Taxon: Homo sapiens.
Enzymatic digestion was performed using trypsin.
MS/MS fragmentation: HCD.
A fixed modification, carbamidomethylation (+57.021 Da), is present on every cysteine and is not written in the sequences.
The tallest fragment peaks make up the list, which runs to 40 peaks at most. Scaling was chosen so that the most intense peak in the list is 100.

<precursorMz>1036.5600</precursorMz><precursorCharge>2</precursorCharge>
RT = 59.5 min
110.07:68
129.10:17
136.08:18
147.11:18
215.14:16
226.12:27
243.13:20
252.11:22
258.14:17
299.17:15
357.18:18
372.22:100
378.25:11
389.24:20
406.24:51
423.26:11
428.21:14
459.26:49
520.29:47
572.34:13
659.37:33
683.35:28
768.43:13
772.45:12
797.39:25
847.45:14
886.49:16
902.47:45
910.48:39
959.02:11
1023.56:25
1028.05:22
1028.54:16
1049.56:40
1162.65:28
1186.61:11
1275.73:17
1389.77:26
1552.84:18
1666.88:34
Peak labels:
372.22 → y3
110.07 → H immonium
406.24 → b3
459.26 → y4
520.29 → b4
902.47 → y15++
1049.56 → y9
910.48 → b7
1666.88 → y14
659.37 → y6
683.35 → b5
1162.65 → y10
226.12 → internal-PQ
1389.77 → y12
1023.56 → b8
797.39 → b6
252.11 → internal-HN
1028.05 → prec-NH3++
136.08 → Y immonium
1552.84 → y13
147.11 → y1
1275.73 → y11
258.14 → y2-NH3
129.10 → y1-H2O
886.49 → y8
572.34 → y5
772.45 → y7
959.02 → y16++
1186.61 → b9
378.25 → a3
First choice: (+42.01)-LIHNYNLIYNLSLSPQK
Estimated confidence: 0.99
Lower-ranked matches: none close
Molecular formula: C96H150N24O27; Error: -2.3 ppm; Share of listed intensity explained: 85%; Protein match: Uncharacterized protein C1orf87 (C1orf87, Q8N0U7); Observed mass: 2071.105 Da; Residues the ladder does not order: P15-Q16